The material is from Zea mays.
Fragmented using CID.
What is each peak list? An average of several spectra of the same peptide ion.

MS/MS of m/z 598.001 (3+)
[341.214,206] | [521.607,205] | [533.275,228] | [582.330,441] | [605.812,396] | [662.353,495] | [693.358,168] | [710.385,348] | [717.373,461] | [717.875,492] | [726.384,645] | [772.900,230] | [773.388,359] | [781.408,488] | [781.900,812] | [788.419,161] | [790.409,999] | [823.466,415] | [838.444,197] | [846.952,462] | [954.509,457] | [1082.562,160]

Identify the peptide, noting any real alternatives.
VLQQLQQMLQHQGLK
ID confidence: very strong

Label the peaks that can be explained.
{"y5": 582.330, "y6": 710.385, "y7": 823.466, "y8": 954.509, "y10^2": 605.812, "y11^2": 662.353, "y12^2": 726.384, "y13^2": 790.409, "y14^2": 846.952, "b3": 341.214, "y6-NH3": 693.358, "y9-NH3^2": 533.275, "y12-NH3^2": 717.875, "y13-NH3^2": 781.900, "y14-NH3^2": 838.444}

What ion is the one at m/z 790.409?
The m/z 790.409 peak is y13^2, meaning the last 13 residues (QQLQQMLQHQGLK), charge 2+.

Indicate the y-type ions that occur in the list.
y5, y6, y7, y8, y10, y11, y12, y13 and y14.

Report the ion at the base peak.
m/z 790.409 is identified as y13^2, representing the last 13 residues (QQLQQMLQHQGLK), charge 2+.

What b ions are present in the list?
b3.